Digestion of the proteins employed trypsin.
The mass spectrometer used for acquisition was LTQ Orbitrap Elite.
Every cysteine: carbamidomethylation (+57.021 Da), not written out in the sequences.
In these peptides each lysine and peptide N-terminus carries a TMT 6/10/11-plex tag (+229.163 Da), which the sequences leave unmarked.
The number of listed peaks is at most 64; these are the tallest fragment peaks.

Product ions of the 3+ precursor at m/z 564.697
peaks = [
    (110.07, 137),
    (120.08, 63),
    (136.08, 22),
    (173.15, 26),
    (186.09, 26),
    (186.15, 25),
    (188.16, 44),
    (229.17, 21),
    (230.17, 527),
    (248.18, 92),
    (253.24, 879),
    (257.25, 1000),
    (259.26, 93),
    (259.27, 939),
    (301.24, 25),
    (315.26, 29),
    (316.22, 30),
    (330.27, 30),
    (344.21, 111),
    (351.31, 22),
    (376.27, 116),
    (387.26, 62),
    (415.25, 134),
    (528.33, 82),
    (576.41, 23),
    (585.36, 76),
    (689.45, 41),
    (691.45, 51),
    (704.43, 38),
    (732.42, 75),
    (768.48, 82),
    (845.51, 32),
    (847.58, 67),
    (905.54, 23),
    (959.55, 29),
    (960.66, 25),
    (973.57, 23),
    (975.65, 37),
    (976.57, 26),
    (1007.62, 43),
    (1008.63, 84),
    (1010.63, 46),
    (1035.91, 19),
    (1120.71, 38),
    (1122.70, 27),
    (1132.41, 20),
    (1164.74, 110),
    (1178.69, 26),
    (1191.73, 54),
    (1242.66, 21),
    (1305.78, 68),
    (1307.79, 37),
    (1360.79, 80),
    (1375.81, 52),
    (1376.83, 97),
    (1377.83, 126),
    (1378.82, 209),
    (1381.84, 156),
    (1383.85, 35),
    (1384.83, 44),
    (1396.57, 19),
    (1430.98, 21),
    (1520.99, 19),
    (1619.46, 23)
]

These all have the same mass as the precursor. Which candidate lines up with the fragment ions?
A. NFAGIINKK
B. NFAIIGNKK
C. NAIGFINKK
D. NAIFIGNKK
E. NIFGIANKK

Which one? C, NAIGFINKK. Compare the matched b and y ions: 7 for A, 5 for B, 11 for C, 8 for D and 5 for E.

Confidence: 0.99
Ions assigned: 376.27 is y1 | 847.58 is y3 | 960.66 is y4 | 1164.74 is y6 | 344.21 is b1 | 415.25 is b2 | 528.33 is b3 | 585.36 is b4 | 732.42 is b5 | 845.51 is b6 | 959.55 is b7 | 316.22 is a1 | 387.26 is a2 | 704.43 is a5 | 120.08 is F immonium | 230.17 is cleaved tag